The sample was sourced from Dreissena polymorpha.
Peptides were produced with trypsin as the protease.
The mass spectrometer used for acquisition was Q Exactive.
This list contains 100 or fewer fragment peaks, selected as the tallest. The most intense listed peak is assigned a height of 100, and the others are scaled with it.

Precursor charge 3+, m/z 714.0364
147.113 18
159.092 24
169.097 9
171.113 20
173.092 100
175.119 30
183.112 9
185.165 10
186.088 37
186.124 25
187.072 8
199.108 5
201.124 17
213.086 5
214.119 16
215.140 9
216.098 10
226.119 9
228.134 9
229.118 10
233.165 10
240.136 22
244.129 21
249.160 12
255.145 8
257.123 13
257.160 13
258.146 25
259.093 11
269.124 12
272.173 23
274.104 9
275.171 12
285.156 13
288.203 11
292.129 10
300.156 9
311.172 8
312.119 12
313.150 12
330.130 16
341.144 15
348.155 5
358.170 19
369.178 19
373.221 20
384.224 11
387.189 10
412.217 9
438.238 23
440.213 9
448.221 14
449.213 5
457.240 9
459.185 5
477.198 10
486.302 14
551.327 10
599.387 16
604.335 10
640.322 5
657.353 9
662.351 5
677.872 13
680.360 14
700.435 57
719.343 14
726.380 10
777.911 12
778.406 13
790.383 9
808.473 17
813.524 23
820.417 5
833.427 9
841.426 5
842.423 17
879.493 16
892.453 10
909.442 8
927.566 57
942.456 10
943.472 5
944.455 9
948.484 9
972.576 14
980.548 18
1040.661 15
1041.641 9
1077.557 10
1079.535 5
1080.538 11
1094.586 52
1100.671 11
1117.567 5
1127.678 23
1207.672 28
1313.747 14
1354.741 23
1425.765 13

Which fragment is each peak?
m/z 147.113: y(1) +K
m/z 275.171: y(2) +Q
m/z 438.238: y(3) +Y
m/z 551.327: y(4) +I
m/z 680.360: y(5) +E
m/z 879.493: y(7) +AK
m/z 980.548: y(8) +T
m/z 1094.586: y(9) +N
m/z 1207.672: y(10) +I
m/z 604.335: y(10)^2
m/z 1354.741: y(11) +F
m/z 677.872: y(11)^2
m/z 1425.765: y(12) +A
m/z 777.911: y(13)^2 +E
m/z 842.423: y(14)^2 +E
m/z 173.092: b(2) +TA
m/z 244.129: b(3) +A
m/z 358.170: b(4) +N
m/z 457.240: b(5) +V
m/z 257.160: y(2)-18
m/z 258.146: y(2)-17
m/z 662.351: y(5)-18
m/z 1077.557: y(9)-17
m/z 833.427: y(14)-18^2
m/z 226.119: b(3)-18
m/z 341.144: b(4)-17
m/z 440.213: b(5)-17
m/z 257.123: int AAN
m/z 285.156: int ANV
m/z 312.119: int EEA-18
m/z 330.130: int EEA
m/z 348.155: int EAF
m/z 477.198: int EEAF
m/z 778.406: y(13)^2 iso1

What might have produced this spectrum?
TAANVEEAFINTAKEIYQK (almost certain, 99%)